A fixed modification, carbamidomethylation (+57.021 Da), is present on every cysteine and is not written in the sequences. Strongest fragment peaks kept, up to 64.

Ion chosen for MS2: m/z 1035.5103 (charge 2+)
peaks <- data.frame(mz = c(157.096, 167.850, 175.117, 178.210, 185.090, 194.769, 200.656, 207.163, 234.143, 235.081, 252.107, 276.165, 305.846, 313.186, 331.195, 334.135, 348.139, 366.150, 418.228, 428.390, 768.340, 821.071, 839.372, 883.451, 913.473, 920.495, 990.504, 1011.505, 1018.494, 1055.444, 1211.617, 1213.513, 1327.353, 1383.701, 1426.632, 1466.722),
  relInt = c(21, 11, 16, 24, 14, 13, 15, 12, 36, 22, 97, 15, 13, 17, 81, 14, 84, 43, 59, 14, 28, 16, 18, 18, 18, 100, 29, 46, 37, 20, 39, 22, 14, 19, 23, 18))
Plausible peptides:
* HNNW[+15.9949]SLATDTGVNLLSPSK (0.70)
Measured neutral mass: 2069.006 Da
Interpreted peaks: int GV at 157.10, int SP at 185.09, y2 at 234.14, b2-NH3 at 235.08, b2 at 252.11, y3-H2O at 313.19, y3 at 331.20, b3-H2O at 348.14, b3 at 366.15, y4 at 418.23, b6 at 768.34, b7 at 839.37, b9 at 1055.44, b11 at 1213.51, b13 at 1426.63

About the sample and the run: The material is from Flavobacterium johnsoniae UW101. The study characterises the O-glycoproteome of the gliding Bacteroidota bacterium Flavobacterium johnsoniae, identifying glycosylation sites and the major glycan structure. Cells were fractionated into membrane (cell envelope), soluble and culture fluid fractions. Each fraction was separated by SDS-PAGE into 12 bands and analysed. Sample details: strain: UW101; material: soluble fraction; extract: SDS-PAGE gel bands, trypsin digest. The digest was prepared with trypsin. Data acquired on Orbitrap Fusion Lumos.